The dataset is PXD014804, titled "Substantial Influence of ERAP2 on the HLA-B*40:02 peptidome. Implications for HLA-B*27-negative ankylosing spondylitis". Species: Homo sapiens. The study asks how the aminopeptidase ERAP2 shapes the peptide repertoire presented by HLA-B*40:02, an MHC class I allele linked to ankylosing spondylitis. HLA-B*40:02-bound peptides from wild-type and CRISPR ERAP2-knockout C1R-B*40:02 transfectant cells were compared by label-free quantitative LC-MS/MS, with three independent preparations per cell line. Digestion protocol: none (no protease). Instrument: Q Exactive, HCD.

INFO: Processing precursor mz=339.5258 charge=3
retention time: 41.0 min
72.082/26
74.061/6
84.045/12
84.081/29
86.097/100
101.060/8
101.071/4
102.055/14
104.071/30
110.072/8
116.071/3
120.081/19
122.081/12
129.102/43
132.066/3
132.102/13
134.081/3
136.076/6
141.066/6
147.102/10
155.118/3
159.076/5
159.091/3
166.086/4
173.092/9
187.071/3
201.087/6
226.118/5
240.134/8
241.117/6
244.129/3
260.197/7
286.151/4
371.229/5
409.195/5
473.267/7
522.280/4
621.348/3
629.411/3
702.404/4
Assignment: ADKAELEKL
Probability: 99%
Elemental formula: C44H77N11O16; Backbone bonds with an ion: 5 of 8; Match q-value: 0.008; Protein: Ran GTPase-activating protein 1 (RANGAP1, P46060); Position in protein: 318-326; Residues the ladder does not order: A4-E7
Fragment matches:
- 84.045: imm(E-H2O)
- 84.081: imm(K-NH3)
- 86.097: imm(L/I)
- 102.055: imm(E)
- 132.102: y1
- 159.076: a2
- 187.071: b2
- 260.197: y2
- 371.229: y3-H2O
- 473.267: y8++
- 702.404: y6